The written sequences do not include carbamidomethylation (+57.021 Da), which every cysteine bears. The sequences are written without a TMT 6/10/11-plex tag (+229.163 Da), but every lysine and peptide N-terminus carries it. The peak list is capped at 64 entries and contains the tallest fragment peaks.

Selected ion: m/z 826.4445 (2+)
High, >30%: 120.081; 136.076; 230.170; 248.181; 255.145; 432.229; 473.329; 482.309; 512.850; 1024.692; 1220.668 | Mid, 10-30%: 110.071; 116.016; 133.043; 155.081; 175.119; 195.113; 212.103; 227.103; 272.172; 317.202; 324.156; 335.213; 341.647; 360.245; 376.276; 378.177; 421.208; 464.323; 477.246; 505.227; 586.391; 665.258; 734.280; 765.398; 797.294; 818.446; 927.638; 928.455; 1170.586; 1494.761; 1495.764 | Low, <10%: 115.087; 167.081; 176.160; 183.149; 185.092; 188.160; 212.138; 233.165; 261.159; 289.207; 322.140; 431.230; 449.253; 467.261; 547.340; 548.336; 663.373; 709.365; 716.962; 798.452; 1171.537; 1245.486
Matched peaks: [(175.12, "y1"), (272.17, "y2"), (482.31, "y4"), (1220.67, "y10"), (317.20, "b1"), (432.23, "b2"), (765.40, "b5"), (928.46, "b6"), (1170.59, "b8"), (255.15, "y2-NH3"), (289.21, "a1"), (120.08, "F immonium"), (136.08, "Y immonium"), (230.17, "whole tag")]
Proposed sequence: SN(deam)SFVYLEPLPR (high, 99%)
Calculated mass: 1650.8820 Da
Error: -4.6 ppm
Intensity explained: 43%
Cleavages seen: 7 of 11
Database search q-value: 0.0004
Protein: Alpha-2-macroglobulin (A2M, Q7SIH1)
Stretches of unproven order: S3-V5, L7-E8, P9-L10

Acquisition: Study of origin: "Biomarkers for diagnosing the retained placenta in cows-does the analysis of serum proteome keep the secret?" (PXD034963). The biological material was derived from Bos taurus. The proteins had been digested by trypsin. The instrument was Q Exactive.